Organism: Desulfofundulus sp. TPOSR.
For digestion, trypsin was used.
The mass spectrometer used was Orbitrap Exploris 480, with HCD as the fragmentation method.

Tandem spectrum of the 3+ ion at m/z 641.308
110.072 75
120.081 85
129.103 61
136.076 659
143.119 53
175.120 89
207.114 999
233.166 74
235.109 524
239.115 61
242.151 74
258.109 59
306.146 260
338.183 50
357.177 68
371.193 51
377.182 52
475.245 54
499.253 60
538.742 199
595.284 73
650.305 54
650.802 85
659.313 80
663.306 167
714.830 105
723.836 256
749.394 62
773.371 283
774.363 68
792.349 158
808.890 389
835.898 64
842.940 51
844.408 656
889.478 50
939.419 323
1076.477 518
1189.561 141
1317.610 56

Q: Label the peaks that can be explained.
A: 110.072 imm H; 120.081 imm F; 136.076 imm Y; 175.120 y_1; 207.114 a_2; 235.109 b_2; 242.151 internal QI; 258.109 internal EQ; 306.146 b_3; 338.183 y_2; 357.177 internal VEQ; 371.193 internal EQI; 377.182 b_4; 475.245 y_3; 538.742 y_8++; 595.284 y_9++; 650.305 b_12-NH3++; 650.802 y_10-NH3++; 659.313 y_10++; 663.306 y_5; 714.830 y_11-H2O++; 723.836 y_11++; 773.371 y_12++; 792.349 y_6; 808.890 y_13++; 835.898 y_14-NH3++; 844.408 y_14++; 939.419 y_7; 1076.477 y_8; 1189.561 y_9; 1317.610 y_10

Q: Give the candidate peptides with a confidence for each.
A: AYAAVEQIHFEGMHYR (prob. 99%)